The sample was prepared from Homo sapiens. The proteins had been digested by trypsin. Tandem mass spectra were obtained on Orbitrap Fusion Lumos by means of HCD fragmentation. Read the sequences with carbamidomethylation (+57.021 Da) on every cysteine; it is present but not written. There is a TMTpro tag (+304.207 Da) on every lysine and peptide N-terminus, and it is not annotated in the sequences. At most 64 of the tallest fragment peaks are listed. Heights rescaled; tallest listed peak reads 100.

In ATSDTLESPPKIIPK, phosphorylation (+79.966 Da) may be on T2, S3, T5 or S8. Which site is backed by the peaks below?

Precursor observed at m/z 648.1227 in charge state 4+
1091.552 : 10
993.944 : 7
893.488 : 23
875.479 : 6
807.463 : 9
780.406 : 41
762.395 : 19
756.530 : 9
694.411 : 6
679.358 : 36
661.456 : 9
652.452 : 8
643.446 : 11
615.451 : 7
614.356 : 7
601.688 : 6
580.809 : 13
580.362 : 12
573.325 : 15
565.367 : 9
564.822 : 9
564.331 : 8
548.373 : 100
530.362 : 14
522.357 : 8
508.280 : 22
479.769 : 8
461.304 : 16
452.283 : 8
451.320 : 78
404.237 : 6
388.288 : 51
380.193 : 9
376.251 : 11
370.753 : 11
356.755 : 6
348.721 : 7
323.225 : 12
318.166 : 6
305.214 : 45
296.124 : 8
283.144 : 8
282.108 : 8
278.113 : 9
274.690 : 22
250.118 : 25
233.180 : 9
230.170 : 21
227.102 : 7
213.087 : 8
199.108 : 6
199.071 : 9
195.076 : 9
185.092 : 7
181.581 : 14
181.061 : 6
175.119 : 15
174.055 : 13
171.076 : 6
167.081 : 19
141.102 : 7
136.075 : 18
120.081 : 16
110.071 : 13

A fit to b5+ at 780.406 and b6+ at 893.488 is obtained with S8 and not with T5. It is S8, and not S3, that fits b4+ at 679.358, b5+ at 780.406 and b6+ at 893.488. Putting the modification on S8 matches b4+ at 679.358, b5+ at 780.406 and b6+ at 893.488; putting it on T2 does not. The site is S8, and the peptide is written ATSDTLES[+79.9663]PPKIIPK.

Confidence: almost certain
Assigned peaks: 451.320 is y1+ +K, 548.373 is y2+ +P, 274.690 is y2++, 661.456 is y3+ +I, 652.452 is y6++ +PKI, 376.251 is b1+ +A, 564.331 is b3+ +TS, 679.358 is b4+ +D, 780.406 is b5+ +T, 893.488 is b6+ +L, 530.362 is y2-H2O+, 643.446 is y3-H2O+, 756.530 is y4-H2O+, 762.395 is b5-H2O+, 875.479 is b6-H2O+, 1091.552 is b8-H3PO4+, 305.214 is cleaved tag